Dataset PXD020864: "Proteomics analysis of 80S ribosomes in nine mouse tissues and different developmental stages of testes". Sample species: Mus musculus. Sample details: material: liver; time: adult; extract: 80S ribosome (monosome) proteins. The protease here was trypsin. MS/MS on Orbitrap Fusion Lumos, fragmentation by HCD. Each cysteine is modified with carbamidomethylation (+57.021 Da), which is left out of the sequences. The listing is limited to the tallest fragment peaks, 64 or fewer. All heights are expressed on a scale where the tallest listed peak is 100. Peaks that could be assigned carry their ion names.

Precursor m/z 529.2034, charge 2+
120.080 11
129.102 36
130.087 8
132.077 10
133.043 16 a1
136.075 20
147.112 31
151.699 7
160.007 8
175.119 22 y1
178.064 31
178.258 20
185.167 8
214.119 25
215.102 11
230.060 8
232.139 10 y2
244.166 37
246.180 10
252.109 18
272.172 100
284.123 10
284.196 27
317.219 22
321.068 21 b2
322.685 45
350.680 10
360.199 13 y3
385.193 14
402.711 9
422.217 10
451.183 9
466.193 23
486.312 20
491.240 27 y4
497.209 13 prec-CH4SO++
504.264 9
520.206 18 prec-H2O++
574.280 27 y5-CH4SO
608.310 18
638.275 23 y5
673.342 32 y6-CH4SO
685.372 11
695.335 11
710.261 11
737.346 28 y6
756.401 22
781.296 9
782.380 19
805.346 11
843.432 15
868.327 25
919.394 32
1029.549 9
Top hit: CCVM[+15.9949]MQGR
Match confidence: high
Modifications: oxidation on M4; Calculated mass: 1056.3973 Da; Share of listed intensity explained: 24%; Neutral mass: 1056.392 Da; Order not shown by the fragments: none